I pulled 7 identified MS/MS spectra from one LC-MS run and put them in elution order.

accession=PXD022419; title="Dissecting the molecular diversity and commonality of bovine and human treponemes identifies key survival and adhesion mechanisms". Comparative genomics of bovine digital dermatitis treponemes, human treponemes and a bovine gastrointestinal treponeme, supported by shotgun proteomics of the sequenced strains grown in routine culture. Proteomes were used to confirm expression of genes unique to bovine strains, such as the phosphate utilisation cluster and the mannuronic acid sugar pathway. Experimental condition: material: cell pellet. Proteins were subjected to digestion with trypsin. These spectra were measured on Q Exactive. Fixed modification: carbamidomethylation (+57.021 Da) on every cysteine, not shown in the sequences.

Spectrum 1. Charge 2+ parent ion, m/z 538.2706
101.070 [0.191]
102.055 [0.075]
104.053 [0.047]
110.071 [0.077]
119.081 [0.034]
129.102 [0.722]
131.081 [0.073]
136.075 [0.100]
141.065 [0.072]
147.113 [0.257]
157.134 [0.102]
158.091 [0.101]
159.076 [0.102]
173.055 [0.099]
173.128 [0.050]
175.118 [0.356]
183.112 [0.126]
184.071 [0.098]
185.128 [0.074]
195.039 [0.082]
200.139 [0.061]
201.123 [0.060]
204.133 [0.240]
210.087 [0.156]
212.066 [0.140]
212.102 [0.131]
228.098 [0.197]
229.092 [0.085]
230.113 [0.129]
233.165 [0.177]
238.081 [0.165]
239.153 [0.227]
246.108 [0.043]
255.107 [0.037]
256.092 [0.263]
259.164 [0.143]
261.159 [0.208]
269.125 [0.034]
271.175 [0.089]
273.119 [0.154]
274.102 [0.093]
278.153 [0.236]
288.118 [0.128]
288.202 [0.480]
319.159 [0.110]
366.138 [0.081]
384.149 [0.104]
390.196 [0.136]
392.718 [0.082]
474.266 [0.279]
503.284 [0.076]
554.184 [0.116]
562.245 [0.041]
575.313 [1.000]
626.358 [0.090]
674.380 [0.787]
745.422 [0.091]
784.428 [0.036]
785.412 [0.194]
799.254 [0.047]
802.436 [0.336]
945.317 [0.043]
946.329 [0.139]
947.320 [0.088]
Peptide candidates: {"DGTQVTGEIR": 0.99}
Monoisotopic mass: 1074.5306 Da; Bond coverage: 7 of 9; Source protein: Methyl-accepting transducer domain-containing protein (HMPREF9195_00031, A0AA87NP90); Measured neutral mass: 1074.527 Da
Marked peaks: {"y1": 175.118, "y2": 288.202, "y4": 474.266, "y5": 575.313, "y6": 674.380, "y7": 802.436, "b2": 173.055, "b3": 274.102, "y1-NH3": 158.091, "y2-NH3": 271.175, "y7-H2O": 784.428, "y7-NH3": 785.412, "y7-H2O^2+": 392.718, "b3-H2O": 256.092, "b4-H2O": 384.149, "a3": 246.108, "internal-GT-CO": 131.081, "internal-GT-H2O": 141.065, "internal-GT": 159.076, "internal-VT-CO": 173.128, "internal-VT-H2O": 183.112, "internal-VT": 201.123, "internal-TQ-H2O": 212.102, "internal-TQ": 230.113, "internal-TGE": 288.118, "immonium Q": 101.070, "immonium E": 102.055}

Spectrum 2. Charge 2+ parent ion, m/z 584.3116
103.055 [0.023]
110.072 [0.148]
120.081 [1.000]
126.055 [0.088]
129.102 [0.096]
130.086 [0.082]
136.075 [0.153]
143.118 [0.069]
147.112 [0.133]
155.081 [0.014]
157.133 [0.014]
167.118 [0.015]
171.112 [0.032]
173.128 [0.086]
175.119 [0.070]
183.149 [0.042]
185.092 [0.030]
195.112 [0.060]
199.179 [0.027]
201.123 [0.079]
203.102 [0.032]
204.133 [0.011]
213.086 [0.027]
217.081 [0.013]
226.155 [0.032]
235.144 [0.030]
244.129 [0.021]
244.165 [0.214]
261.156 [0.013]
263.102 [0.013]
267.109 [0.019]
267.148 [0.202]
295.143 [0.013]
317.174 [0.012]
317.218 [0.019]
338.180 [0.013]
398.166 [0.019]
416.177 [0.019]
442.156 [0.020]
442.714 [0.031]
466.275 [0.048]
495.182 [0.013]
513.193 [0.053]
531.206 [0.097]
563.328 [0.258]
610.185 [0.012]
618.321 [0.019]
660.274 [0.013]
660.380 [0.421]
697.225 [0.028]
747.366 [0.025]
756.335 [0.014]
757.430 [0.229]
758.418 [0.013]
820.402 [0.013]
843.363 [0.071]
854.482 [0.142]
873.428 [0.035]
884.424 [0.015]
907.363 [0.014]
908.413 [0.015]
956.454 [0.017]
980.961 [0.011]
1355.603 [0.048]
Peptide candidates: {"IGIHEWDGIK": 0.90}
Monoisotopic mass: 1166.6084 Da; Bond coverage: 6 of 9; Source protein: Glycosyl hydrolase family 13 catalytic domain-containing protein (HMPREF9195_02376, A0AA87NNQ5); Measured neutral mass: 1166.609 Da
Marked peaks: {"y1": 147.112, "y3": 317.218, "y5": 618.321, "y6": 747.366, "y7": 884.424, "y7^2+": 442.714, "b2": 171.112, "y1-H2O": 129.102, "y1-NH3": 130.086, "a2": 143.118, "immonium H": 110.072}

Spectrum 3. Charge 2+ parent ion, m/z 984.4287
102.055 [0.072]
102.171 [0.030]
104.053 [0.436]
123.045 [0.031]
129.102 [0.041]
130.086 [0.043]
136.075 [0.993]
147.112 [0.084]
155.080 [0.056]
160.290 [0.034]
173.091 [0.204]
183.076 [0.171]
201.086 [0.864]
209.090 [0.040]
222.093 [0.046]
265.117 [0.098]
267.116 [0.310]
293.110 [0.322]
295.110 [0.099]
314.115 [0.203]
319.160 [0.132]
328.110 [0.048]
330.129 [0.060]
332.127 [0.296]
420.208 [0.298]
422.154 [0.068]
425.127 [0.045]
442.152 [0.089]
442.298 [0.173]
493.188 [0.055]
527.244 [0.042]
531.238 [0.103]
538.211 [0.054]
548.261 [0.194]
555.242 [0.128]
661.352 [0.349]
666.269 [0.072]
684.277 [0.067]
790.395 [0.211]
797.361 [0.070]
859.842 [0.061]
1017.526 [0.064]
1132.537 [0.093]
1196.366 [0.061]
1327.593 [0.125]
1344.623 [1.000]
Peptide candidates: {"EAMYEPDDNLELQTGDK": 0.99}
Monoisotopic mass: 1966.8466 Da; Bond coverage: 11 of 16; Source protein: Trk system potassium uptake protein TrkA (HMPREF9195_02003, A0AA87NKG9); Measured neutral mass: 1966.843 Da
Marked peaks: {"y1": 147.112, "y3": 319.160, "y4": 420.208, "y5": 548.261, "y6": 661.352, "y7": 790.395, "y9": 1017.526, "y10": 1132.537, "y12": 1344.623, "b2": 201.086, "b3": 332.127, "y1-H2O": 129.102, "y1-NH3": 130.086, "y5-NH3": 531.238, "y12-NH3": 1327.593, "b2-H2O": 183.076, "b3-H2O": 314.115, "a1": 102.055, "a2": 173.091, "internal-YE-CO": 265.117, "internal-MY-CO": 267.116, "internal-YE": 293.110, "internal-MY": 295.110, "internal-PDDN": 442.152, "internal-PDDNL": 555.242, "internal-PDDNLE": 684.277, "immonium M": 104.053, "immonium Y": 136.075}

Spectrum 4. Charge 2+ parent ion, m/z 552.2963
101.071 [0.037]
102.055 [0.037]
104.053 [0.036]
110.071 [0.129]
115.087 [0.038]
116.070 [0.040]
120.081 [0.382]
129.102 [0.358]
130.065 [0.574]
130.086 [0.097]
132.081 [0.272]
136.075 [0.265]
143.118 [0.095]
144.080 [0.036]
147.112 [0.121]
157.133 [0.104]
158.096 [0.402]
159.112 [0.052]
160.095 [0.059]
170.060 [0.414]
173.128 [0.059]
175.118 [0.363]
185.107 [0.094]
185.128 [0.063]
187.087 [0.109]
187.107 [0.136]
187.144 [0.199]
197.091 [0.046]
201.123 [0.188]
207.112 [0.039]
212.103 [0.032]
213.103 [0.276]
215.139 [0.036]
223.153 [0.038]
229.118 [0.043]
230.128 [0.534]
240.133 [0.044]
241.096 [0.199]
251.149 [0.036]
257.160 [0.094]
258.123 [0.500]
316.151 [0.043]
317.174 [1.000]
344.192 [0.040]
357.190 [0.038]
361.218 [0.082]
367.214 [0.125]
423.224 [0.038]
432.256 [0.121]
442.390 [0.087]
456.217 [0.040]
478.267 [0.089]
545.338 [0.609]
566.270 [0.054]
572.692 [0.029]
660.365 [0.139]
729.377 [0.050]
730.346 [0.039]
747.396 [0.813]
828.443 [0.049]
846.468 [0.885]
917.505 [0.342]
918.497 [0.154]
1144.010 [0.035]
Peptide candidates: {"WAVSDLASVR": 0.99}
Monoisotopic mass: 1102.5771 Da; Bond coverage: 8 of 9; Source protein: shikimate dehydrogenase (NADP(+)) (HMPREF9195_01327, A0AA87TEV9); Measured neutral mass: 1102.578 Da
Marked peaks: {"y1": 175.118, "y3": 361.218, "y4": 432.256, "y5": 545.338, "y6": 660.365, "y7": 747.396, "y8": 846.468, "y9": 917.505, "b2": 258.123, "b3": 357.190, "y2-NH3": 257.160, "y3-NH3": 344.192, "a2": 230.128, "internal-LA-CO": 157.133, "internal-VS-CO": 159.112, "internal-LA": 185.128, "internal-VS": 187.107, "internal-DL-CO": 201.123, "internal-DL": 229.118, "internal-SDL": 316.151}

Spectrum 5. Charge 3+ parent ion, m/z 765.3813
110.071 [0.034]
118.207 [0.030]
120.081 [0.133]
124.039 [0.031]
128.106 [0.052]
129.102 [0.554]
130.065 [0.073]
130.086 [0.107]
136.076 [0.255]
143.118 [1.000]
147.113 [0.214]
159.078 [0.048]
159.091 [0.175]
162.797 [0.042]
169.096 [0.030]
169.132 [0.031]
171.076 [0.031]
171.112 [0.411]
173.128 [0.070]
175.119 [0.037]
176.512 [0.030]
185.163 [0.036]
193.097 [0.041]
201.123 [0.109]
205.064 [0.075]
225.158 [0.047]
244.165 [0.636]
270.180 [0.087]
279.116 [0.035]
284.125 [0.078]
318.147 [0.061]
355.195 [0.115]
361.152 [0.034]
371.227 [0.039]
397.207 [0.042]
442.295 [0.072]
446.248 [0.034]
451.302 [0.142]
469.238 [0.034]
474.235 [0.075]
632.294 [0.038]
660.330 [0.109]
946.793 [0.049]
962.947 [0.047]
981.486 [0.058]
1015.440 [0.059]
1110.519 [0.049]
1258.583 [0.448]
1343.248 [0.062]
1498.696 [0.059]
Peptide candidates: {"GIVTGYGM[+15.9949]LKPADLSDTWEPK": 0.90}
Monoisotopic mass: 2293.1300 Da; Bond coverage: 7 of 20; Source protein: ABC3 transporter permease C-terminal domain-containing protein (HMPREF9195_02080, A0AA87NKJ6); Measured neutral mass: 2293.122 Da
Marked peaks: {"y1": 147.113, "y2": 244.165, "y5": 660.330, "y11": 1258.583, "b2": 171.112, "b3": 270.180, "b4": 371.227, "y1-H2O": 129.102, "y1-NH3": 130.086, "y3-H2O": 355.195, "a2": 143.118, "internal-PA": 169.096, "internal-VT-CO": 173.128, "internal-VT": 201.123, "internal-GM[+15.9949]": 205.064, "internal-PAD": 284.125, "internal-GM[+15.9949]L": 318.147, "internal-PADL": 397.207, "immonium Y": 136.076, "immonium W": 159.091}

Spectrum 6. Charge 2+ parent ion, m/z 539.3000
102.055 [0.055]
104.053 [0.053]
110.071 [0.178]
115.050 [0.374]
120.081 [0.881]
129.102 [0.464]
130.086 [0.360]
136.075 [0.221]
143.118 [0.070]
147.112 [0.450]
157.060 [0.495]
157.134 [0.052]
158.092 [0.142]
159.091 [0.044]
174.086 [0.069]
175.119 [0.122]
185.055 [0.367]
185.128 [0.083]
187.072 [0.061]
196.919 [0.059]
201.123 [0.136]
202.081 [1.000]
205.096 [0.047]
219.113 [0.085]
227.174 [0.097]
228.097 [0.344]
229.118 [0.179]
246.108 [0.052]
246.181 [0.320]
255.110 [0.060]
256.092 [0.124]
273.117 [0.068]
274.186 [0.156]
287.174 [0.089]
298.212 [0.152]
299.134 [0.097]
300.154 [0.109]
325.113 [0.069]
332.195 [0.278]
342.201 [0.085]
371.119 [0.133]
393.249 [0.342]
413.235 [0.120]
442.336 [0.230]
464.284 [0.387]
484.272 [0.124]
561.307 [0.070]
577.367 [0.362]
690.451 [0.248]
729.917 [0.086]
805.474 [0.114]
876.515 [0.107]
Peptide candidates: {"SNADILAFVK": 0.99}
Monoisotopic mass: 1076.5866 Da; Bond coverage: 8 of 9; Source protein: Glycogen debranching enzyme GlgX (HMPREF9195_00354, A0AA87NNB1); Measured neutral mass: 1076.585 Da
Marked peaks: {"y1": 147.112, "y2": 246.181, "y3": 393.249, "y4": 464.284, "y5": 577.367, "y6": 690.451, "y7": 805.474, "y8": 876.515, "b2": 202.081, "b3": 273.117, "y1-H2O": 129.102, "y1-NH3": 130.086, "b2-NH3": 185.055, "b3-H2O": 255.110, "b3-NH3": 256.092, "b4-NH3": 371.119, "a2": 174.086, "internal-LA-CO": 157.134, "internal-LA": 185.128, "internal-AD": 187.072, "internal-DI-CO": 201.123, "internal-AF": 219.113, "internal-IL": 227.174, "internal-DI": 229.118, "internal-ILA": 298.212, "internal-ADI": 300.154, "internal-LAF": 332.195, "internal-DIL": 342.201, "internal-ADIL": 413.235, "immonium F": 120.081}

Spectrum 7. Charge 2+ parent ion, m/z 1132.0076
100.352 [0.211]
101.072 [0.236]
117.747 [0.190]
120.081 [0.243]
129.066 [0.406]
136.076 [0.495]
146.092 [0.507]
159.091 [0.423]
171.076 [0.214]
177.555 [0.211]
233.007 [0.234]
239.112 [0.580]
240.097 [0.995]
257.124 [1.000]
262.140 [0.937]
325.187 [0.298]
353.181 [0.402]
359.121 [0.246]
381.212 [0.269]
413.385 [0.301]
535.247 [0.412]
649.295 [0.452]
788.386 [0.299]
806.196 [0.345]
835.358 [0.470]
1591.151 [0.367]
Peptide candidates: {"QQIYDNEVQYFWNSWDK": 0.90}
Monoisotopic mass: 2262.0018 Da; Bond coverage: 4 of 16; Source protein: Alpha-2-macroglobulin domain-containing protein (HMPREF9195_01660, A0AA87NR55); Measured neutral mass: 2262.001 Da
Marked peaks: {"y2": 262.140, "y4": 535.247, "y5": 649.295, "b2": 257.124, "b2-H2O": 239.112, "b2-NH3": 240.097, "b3-NH3": 353.181, "a1": 101.072, "internal-DNE": 359.121, "immonium F": 120.081, "immonium Y": 136.076, "immonium W": 159.091}